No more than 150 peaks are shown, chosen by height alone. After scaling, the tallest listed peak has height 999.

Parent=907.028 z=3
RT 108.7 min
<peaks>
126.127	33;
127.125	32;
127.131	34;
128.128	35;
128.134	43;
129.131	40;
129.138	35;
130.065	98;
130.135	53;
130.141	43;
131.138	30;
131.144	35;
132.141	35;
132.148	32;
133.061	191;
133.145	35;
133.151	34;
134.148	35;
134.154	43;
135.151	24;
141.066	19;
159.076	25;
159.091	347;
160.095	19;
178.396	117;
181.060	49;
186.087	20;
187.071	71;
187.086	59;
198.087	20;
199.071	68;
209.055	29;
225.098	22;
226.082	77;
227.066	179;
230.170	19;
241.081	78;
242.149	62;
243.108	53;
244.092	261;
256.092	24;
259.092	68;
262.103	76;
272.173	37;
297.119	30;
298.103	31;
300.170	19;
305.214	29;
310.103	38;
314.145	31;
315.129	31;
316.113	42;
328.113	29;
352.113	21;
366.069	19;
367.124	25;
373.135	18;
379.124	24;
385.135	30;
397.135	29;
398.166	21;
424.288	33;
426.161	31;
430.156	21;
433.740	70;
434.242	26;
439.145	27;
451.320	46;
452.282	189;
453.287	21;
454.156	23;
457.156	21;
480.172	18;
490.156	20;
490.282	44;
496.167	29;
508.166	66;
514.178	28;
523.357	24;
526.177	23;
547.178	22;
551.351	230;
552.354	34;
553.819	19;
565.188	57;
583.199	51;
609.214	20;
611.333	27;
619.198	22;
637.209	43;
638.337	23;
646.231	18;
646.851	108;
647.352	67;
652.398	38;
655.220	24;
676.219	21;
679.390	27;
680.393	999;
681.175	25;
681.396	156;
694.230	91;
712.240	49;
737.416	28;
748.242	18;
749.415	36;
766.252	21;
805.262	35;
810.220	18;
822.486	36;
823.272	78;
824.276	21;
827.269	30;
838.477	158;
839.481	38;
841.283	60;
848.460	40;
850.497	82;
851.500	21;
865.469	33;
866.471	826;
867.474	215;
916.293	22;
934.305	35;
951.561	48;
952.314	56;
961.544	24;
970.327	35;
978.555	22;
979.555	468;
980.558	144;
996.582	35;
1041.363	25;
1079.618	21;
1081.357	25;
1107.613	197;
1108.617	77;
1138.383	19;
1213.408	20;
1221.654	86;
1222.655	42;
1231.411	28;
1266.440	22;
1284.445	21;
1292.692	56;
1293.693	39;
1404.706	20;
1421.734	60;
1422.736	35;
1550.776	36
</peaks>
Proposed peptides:
#1 (tmtpro)-FVEWLQNAEEES(ph)ES(ph)EGEEN (confidence 99%)
PTMs: a TMTpro tag on the N-terminus, phosphorylation on S12 and phosphorylation on S14
Monoisotopic mass: 2718.0584 Da
Share of listed intensity explained: 66%
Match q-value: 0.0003
Protein match: eIF5-mimic protein 1 (BZW2, Q9Y6E2)
Position in protein: 401-419
Organism: Homo sapiens
Precursor neutral mass: 2718.062 Da
What each peak is:
y2	262.103
b1	452.282
b2	551.351
b3	680.393
b4	866.471
b5	979.555
b6	1107.613
b7	1221.654
b8	1292.692
b9	1421.734
b10	1550.776
y2-H2O	244.092
y3-H2O	373.135
y4-H2O	430.156
y6-H3PO4	646.231
b4-H2O	848.460
b5-H2O	961.544
b9-NH3	1404.706
a1	424.288
a2	523.357
a3	652.398
a4	838.477
a5	951.561
a6	1079.618
internal EG-CO	159.076
internal NA	186.087
internal EG	187.071
internal EE-H2O	241.081
internal LQ	242.149
internal QN	243.108
internal EE	259.092
internal WL-CO	272.173
internal NAE-H2O	297.119
internal EGE-H2O	298.103
internal WL	300.170
internal QNA	314.145
internal NAE	315.129
internal EGE	316.113
W immonium	159.091
whole tag	305.214
reporter	126.127
reporter	127.125
reporter	127.131
reporter	128.128
reporter	128.134
reporter	129.131
reporter	129.138
reporter	130.135
reporter	130.141
reporter	131.138
reporter	131.144
reporter	132.141
reporter	132.148
reporter	133.145
reporter	133.151
reporter	134.148
reporter	134.154
reporter	135.151
W immonium 13C	160.095
b1 13C	453.287
b2 13C	552.354
b3 13C	681.396
a4 13C	839.481
b4 13C	867.474
b5 13C	980.558
b6 13C	1108.617
b7 13C	1222.655
b8 13C	1293.693
b9 13C	1422.736

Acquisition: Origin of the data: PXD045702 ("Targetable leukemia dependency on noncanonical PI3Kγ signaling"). Sample: Homo sapiens. Protease: trypsin. Spectra were acquired by HCD fragmentation; the instrument was Orbitrap Fusion Lumos.